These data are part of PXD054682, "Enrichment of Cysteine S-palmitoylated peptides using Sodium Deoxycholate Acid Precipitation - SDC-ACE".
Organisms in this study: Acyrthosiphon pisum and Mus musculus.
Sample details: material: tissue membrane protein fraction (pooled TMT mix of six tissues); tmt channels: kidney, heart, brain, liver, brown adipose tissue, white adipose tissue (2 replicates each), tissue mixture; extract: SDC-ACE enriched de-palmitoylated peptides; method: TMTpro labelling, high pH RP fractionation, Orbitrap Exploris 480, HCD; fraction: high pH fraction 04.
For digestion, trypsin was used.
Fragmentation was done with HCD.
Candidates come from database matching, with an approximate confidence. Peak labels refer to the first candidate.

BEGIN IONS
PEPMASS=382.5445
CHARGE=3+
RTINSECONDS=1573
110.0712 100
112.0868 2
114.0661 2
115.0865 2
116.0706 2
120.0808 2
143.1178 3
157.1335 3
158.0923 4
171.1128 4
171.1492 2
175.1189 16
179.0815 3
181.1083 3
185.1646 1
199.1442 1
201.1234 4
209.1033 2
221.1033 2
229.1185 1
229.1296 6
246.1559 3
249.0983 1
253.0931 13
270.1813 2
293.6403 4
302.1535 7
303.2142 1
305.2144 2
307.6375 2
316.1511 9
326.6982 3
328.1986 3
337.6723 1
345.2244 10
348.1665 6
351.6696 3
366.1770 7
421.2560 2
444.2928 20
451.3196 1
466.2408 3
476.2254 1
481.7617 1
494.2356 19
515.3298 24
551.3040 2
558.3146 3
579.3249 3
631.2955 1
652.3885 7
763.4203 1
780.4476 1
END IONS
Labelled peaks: 110.07 -> H immonium | 515.33 -> y5 | 444.29 -> y4 | 494.24 -> b4 | 175.12 -> y1 | 253.09 -> b2 | 345.22 -> y3 | 316.15 -> b5++ | 652.39 -> y6 | 366.18 -> b3 | 348.17 -> b3-H2O | 229.13 -> y2-NH3 | 158.09 -> y1-NH3 | 201.12 -> int(DL-CO) | 171.11 -> int(AV) | 351.67 -> b6++ | 466.24 -> a4 | 143.12 -> int(AV-CO) | 326.70 -> y6++ | 246.16 -> y2 | 181.11 -> int(HA-CO) | 328.20 -> y3-NH3 | 209.10 -> int(HA) | 270.18 -> int(AVV) | 307.64 -> b5-NH3++ | 112.09 -> R-NH3 immonium | 171.15 -> int(VV-CO) | 199.14 -> int(VV) | 476.23 -> b4-H2O | 631.30 -> b5 | 763.42 -> y7-NH3 | 229.12 -> int(DL) | 780.45 -> y7
Candidate sequences:
#1 HDLQHAVVAR	99%
Modifications: none | Matched intensity: 86% | From protein: Contactin-associated protein-like 2 (Cntnap2, Q9CPW0) | Observed mass: 1144.612 Da | Order not shown by the fragments: H1-D2